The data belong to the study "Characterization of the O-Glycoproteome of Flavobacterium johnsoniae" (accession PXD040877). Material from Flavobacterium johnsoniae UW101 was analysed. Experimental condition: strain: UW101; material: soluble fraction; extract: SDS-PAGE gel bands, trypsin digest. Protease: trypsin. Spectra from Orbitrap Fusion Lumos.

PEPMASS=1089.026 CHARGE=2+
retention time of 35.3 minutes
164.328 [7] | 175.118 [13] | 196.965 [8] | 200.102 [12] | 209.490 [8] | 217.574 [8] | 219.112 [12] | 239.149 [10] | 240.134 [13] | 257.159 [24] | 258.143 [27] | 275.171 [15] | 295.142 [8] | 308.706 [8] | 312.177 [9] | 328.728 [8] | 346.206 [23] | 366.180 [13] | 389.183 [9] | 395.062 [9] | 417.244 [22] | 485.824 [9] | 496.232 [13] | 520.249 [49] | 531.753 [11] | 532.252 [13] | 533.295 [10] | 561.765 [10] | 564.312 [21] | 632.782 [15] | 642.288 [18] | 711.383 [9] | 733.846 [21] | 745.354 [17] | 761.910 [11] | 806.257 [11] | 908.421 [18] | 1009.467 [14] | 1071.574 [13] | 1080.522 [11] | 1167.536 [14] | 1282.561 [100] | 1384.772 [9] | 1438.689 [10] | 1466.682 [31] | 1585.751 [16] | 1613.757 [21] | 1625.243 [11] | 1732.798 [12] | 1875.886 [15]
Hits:
1. RYAEPQYTASDLAFFAAQK, near certain
Modifications: none; Bonds covered: 11 of 18; From protein: Beta-ketoacyl-acyl-carrier-protein synthase I (Fjoh_0446, A5FMT1); Position in protein: 56-74; Species: Flavobacterium johnsoniae; Stretches of unproven order: R1-E4, P5-Q6, A9-S10, L12-A13, Q18-K19
Assigned peaks: {"int. AQ": 200.102, "int. AF": 219.112, "y2-H2O": 257.159, "y2-NH3": 258.143, "y2": 275.171, "int. FF": 295.142, "y3": 346.206, "int. AFF": 366.180, "int. PQY": 389.183, "y4": 417.244, "b4": 520.249, "b9-H2O^2": 531.753, "b9-H2O^2 iso1": 532.252, "y5": 564.312, "b11-H2O^2": 632.782, "y6": 711.383, "b13^2": 733.846, "b6": 745.354, "b7": 908.421, "b8": 1009.467, "b10": 1167.536, "b11": 1282.561, "a13": 1438.689, "b13": 1466.682, "a14": 1585.751, "b14": 1613.757}